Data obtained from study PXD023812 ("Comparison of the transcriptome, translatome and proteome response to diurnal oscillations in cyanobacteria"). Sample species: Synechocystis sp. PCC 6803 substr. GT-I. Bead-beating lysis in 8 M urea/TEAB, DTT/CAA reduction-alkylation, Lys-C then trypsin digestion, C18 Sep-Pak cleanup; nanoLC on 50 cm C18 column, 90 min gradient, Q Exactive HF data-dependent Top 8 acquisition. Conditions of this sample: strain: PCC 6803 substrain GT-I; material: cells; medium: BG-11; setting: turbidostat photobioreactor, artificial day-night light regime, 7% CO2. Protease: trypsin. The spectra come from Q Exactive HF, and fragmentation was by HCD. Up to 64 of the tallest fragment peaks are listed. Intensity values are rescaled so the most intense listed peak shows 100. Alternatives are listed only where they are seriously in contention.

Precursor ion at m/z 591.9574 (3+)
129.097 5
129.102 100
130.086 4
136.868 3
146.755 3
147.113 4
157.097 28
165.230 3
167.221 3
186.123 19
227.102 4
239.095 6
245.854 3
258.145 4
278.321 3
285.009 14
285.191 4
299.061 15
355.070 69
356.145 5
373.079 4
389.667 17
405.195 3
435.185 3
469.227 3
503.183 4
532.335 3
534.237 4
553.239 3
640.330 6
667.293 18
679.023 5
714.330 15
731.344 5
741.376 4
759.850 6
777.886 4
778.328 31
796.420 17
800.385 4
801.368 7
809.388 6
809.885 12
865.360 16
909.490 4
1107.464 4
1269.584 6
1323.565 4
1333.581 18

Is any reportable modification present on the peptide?
Yes. To report: oxidation on M12.

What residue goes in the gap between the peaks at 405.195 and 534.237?
The gap is 129.042, which matches glutamate (E), residue mass 129.043.

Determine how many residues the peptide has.
Residue count: 16.

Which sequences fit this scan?
GVVGKPEELSPM[+15.9949]EEEK (almost certain, 99%)

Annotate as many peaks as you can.
- 147.113: y1
- 405.195: y3
- 534.237: y4
- 778.328: y6
- 389.667: y6(2+)
- 865.360: y7
- 1333.581: y11
- 667.293: y11(2+)
- 731.344: y12(2+)
- 759.850: y13(2+)
- 809.388: y14(2+)
- 157.097: b2
- 796.420: b8
- 130.086: y1-NH3
- 258.145: y2-H2O
- 714.330: y6-CH4SO
- 1269.584: y11-CH4SO
- 800.385: y14-H2O(2+)
- 129.102: a2
- 186.123: internal GK
- 227.102: internal PE
- 285.191: internal VGK
- 356.145: internal PEE
- 469.227: internal PEEL
- 503.183: internal PM[+15.9949]EE
- 809.885: y14(2+) iso1

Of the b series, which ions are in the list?
b2 and b8.